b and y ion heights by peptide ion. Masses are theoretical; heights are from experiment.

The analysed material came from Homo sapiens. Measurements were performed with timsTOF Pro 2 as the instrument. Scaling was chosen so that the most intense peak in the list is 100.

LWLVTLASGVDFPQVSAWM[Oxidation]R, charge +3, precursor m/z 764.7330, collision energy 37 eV
300.171 <39> <b2+>
840.414 <70> <y15++>
884.524 <65> <b8+>
940.472 <100> <y17++>
941.545 <7> <b9+>
997.014 <47> <y18++>

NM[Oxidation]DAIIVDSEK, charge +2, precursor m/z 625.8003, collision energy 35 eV
363.187 <51> <y3+>
377.113 <52> <b3+>
448.150 <11> <b4+>
577.283 <100> <y5+>
690.367 <24> <y6+>
803.451 <54> <y7+>
874.488 <34> <y8+>
888.413 <31> <b8+>
989.515 <25> <y9+>

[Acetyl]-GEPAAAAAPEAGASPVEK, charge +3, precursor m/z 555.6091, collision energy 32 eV
528.272 <100> <y11++>
559.309 <41> <y5+>
687.367 <88> <y7+>
758.404 <45> <y8+>
783.394 <33> <y17++>
1055.537 <34> <y11+>

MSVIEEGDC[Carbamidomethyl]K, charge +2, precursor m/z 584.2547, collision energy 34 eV
307.143 <91> <y2+>
479.192 <100> <y4+>
608.234 <37> <y5+>
737.277 <84> <y6+>
850.361 <48> <y7+>
949.430 <73> <y8+>
1036.462 <63> <y9+>

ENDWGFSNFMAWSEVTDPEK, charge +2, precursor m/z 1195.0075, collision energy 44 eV
359.120 <59> <b3+>
373.208 <72> <y3+>
488.235 <92> <y4+>
545.199 <100> <b4+>
589.283 <67> <y5+>
602.221 <84> <b5+>
688.351 <50> <y6+>
749.289 <59> <b6+>
817.394 <37> <y7+>
904.426 <52> <y8+>
950.364 <60> <b8+>
1090.505 <24> <y9+>
1097.432 <51> <b9+>
1161.542 <61> <y10+>
1228.473 <22> <b10+>
1292.583 <71> <y11+>
1299.510 <67> <b11+>
1485.589 <57> <b12+>
1640.726 <43> <y14+>

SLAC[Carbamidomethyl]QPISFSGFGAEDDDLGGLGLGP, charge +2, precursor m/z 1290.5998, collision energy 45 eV
343.198 <69> <y4+>
513.303 <70> <y6+>
560.250 <82> <b5+>
570.325 <100> <y7+>
770.387 <68> <b7+>
1004.487 <73> <b9+>
1148.541 <34> <b11+>
1157.532 <52> <y12+>
1285.591 <76> <y14+>
1295.609 <72> <b12+>
1352.630 <37> <b13+>
1423.667 <69> <b14+>
1576.713 <15> <y17+>